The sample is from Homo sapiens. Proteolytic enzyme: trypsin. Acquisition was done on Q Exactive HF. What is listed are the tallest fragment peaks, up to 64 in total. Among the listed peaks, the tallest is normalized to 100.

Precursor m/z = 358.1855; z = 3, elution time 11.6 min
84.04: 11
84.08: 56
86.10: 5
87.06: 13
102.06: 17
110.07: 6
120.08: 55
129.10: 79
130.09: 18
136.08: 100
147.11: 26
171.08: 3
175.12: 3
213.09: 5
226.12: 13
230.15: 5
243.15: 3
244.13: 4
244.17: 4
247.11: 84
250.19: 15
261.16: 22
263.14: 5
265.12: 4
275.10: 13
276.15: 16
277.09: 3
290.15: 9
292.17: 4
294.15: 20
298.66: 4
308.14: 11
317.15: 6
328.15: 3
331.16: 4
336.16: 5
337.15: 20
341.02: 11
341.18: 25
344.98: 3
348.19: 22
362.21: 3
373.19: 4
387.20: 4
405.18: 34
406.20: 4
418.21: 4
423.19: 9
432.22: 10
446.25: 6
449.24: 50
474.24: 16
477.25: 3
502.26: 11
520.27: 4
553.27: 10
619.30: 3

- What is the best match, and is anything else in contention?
  * YKNFATSNK 99%

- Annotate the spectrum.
  84.08 -> immonium K-NH3 | 87.06 -> immonium N | 120.08 -> immonium F | 129.10 -> y(1)-H2O | 130.09 -> y(1)-NH3 | 136.08 -> immonium Y | 147.11 -> y(1) | 243.15 -> y(2)-H2O | 244.13 -> y(2)-NH3 | 261.16 -> y(2) | 292.17 -> b(2) | 331.16 -> y(3)-NH3 | 348.19 -> y(3) | 406.20 -> b(3) | 449.24 -> y(4) | 502.26 -> y(5)-H2O | 520.27 -> y(5) | 553.27 -> b(4)